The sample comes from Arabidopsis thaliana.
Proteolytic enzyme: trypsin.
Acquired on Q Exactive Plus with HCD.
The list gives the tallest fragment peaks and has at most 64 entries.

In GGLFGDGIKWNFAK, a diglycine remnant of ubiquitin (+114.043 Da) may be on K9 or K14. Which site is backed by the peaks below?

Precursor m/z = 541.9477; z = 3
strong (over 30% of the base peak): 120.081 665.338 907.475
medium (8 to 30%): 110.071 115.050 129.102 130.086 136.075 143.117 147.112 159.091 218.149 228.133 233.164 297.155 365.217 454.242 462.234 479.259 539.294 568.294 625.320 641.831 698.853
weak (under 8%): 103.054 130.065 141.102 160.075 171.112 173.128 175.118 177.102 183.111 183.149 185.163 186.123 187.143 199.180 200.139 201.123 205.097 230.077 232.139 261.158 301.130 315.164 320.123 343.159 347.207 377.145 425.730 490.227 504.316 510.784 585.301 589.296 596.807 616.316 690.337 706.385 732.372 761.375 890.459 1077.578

K9 carries the modification: GGLFGDGIK(+114.04)WNFAK. With the modification on K9 there is a fit to y1 at 147.112, y2 at 218.149 and y5 at 665.338; with it on K14 there is not.

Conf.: very strong
Fragment assignments:
| m/z | ion |
|---|---|
| 115.050 | b2 |
| 120.081 | F immonium |
| 129.102 | y1-18 |
| 130.086 | y1-17 |
| 143.117 | internal-GL-28 |
| 147.112 | y1 |
| 159.091 | W immonium |
| 171.112 | internal-GL |
| 177.102 | internal-FG-28 |
| 183.111 | y3^2 |
| 200.139 | a3 |
| 201.123 | y2-17 |
| 205.097 | internal-FG |
| 218.149 | y2 |
| 228.133 | b3 |
| 230.077 | internal-GDG |
| 233.164 | internal-LF-28 |
| 261.158 | internal-LF |
| 301.130 | internal-WN |
| 320.123 | internal-FGD |
| 343.159 | internal-GDGI |
| 347.207 | y3-18 |
| 365.217 | y3 |
| 377.145 | internal-FGDG |
| 454.242 | y6^2 |
| 462.234 | y4-17 |
| 479.259 | y4 |
| 510.784 | y7^2 |
| 539.294 | y8^2 |
| 596.807 | y9^2 |
| 616.316 | y10-18^2 |
| 625.320 | y10^2 |
| 665.338 | y5 |
| 690.337 | y11-17^2 |
| 698.853 | y11^2 |
| 907.475 | y6 |
| 1077.578 | y8 |